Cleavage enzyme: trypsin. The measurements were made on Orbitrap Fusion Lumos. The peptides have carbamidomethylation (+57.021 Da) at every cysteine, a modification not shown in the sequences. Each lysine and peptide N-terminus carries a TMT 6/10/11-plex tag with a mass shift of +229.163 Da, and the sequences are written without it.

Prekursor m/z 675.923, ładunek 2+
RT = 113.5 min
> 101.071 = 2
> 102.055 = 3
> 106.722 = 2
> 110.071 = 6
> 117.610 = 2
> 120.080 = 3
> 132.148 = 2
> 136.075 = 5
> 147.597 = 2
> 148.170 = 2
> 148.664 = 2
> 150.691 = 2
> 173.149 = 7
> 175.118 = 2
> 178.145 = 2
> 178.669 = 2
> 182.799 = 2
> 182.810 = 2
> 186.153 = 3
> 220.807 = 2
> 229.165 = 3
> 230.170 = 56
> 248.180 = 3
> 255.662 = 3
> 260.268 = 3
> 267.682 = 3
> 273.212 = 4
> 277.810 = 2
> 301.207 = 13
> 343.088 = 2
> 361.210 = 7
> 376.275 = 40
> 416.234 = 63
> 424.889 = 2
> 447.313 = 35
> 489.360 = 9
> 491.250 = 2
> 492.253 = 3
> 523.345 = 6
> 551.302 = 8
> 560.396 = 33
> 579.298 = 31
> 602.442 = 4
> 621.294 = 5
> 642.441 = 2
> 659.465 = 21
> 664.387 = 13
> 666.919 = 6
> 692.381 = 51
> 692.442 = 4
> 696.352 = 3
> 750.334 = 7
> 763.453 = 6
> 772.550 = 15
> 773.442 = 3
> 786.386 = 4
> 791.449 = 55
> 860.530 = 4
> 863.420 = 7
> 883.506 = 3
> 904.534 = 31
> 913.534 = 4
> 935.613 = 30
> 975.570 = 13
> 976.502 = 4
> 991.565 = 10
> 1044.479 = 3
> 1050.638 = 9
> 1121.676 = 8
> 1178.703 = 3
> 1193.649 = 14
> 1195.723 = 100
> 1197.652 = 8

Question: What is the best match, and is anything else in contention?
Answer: ADYLVLAK (99%)

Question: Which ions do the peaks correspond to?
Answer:
- y(1), 376.28
- y(2), 447.31
- y(3), 560.40
- y(4), 659.47
- y(5), 772.55
- y(6), 935.61
- y(7), 1050.64
- b(1), 301.21
- b(2), 416.23
- b(3), 579.30
- b(4), 692.38
- b(5), 791.45
- b(6), 904.53
- b(7), 975.57
- y(4)-NH3, 642.44
- b(5)-H2O, 773.44
- a(1), 273.21
- a(3), 551.30
- a(4), 664.39
- a(5), 763.45
- prec-H2O^2, 666.92
- int. DYLV, 491.25
- immonium Y, 136.08
- cleaved tag, 230.17